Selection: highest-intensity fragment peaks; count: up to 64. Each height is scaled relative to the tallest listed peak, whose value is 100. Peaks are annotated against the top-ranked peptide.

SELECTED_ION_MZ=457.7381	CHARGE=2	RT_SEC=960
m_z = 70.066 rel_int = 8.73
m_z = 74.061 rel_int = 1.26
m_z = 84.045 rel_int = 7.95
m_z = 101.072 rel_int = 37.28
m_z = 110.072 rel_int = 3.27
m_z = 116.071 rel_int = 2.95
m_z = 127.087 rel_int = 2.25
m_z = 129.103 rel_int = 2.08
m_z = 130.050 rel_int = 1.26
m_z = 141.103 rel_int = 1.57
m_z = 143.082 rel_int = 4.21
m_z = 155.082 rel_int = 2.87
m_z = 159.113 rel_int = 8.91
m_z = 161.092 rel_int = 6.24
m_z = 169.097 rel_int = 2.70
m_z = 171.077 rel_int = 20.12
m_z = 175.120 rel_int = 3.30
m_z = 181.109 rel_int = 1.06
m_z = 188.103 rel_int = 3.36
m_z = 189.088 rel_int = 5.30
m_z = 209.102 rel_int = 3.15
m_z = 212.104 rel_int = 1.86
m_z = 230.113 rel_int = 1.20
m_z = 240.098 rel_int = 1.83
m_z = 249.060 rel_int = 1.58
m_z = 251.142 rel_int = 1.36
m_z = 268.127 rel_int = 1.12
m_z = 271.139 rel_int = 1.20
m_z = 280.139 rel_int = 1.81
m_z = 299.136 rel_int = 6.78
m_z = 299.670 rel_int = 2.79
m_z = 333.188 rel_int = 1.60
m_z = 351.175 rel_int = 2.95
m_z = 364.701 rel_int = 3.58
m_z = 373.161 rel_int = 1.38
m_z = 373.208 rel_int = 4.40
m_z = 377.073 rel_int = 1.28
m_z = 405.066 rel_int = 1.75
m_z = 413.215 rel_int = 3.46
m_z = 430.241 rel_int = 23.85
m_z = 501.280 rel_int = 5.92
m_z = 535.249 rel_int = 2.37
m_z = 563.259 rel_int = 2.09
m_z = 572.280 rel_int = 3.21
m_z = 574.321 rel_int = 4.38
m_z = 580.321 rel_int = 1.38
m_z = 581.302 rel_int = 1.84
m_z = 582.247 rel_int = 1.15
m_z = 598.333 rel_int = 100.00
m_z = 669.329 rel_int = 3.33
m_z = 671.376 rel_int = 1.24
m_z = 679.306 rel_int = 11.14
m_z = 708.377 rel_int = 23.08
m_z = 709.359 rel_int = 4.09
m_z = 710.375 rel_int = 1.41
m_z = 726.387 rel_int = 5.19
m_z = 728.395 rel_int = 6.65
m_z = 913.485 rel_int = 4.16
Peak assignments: 175.12 [y1]; 333.19 [y3]; 430.24 [y4]; 501.28 [y5]; 251.14 [y5++]; 598.33 [y6]; 299.67 [y6++]; 726.39 [y7]; 189.09 [b2]; 413.22 [y4-NH3]; 580.32 [y6-H2O]; 581.30 [y6-NH3]; 708.38 [y7-H2O]; 709.36 [y7-NH3]; 171.08 [b2-H2O]; 299.14 [b3-H2O]; 161.09 [a2]; 141.10 [int PA-CO]; 169.10 [int PA]; 212.10 [int TQ-H2O]; 230.11 [int TQ]; 70.07 [immonium P]; 74.06 [immonium T]; 84.05 [immonium Q-NH3]; 101.07 [immonium Q]
Possible peptides:
1. STQPAPASR	99%
Molecular formula: C37H63N13O14
Calculated mass: 913.4617 Da
Bond coverage: 6 of 8
Neutral mass: 913.462 Da

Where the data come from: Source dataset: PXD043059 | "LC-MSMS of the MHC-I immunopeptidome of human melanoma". The origin of the sample is Homo sapiens. Conditions of this sample: extract: MHC class I immunoprecipitated peptides. The peptides went into the measurement without being digested by a protease. MS/MS acquired on orbitrap.